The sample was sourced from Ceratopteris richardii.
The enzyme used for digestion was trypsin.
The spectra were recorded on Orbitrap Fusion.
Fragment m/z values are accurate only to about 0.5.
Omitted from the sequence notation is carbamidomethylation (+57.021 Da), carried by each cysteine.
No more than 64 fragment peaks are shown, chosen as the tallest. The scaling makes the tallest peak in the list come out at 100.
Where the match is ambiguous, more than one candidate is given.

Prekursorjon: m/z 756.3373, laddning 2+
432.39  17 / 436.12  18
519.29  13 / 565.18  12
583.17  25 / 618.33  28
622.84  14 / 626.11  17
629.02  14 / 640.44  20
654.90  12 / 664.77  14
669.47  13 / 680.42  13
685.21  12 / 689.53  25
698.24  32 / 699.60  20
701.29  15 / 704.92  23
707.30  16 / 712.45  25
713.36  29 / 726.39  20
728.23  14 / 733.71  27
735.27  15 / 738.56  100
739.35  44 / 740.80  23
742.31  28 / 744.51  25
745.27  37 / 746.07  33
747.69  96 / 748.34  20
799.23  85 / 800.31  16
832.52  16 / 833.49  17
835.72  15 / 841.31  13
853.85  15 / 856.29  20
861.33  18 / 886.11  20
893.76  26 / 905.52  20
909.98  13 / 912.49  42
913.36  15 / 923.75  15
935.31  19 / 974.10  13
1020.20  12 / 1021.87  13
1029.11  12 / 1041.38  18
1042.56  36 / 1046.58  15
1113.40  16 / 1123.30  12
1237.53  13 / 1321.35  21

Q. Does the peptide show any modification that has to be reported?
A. No, there is none to report.

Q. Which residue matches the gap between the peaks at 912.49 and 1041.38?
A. Between the peaks lies a gap of 128.89, matching glutamate (E), for which the residue mass is 129.04.

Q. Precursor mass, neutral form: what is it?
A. Multiplying (m/z − 1.00728) by 2 gives a neutral mass of 1510.660 Da.

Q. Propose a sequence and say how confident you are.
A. LDGNAELTDFCEK
Posterior probability: 0.99

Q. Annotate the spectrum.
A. 436.12 (y3), 583.17 (y4), 698.24 (y5), 799.23 (y6), 912.49 (y7), 1041.38 (y8), 713.36 (b7), 565.18 (y4-H2O), 747.69 (parent-H2O++), 800.31 (y6 13C), 913.36 (y7 13C)

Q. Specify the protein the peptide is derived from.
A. Isocitrate dehydrogenase [NADP] (KP509_21G023100, A0A8T2SA62), residues 349 to 361.

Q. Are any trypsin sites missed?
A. Count: 0.

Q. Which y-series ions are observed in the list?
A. y3, y4, y5, y6, y7 and y8.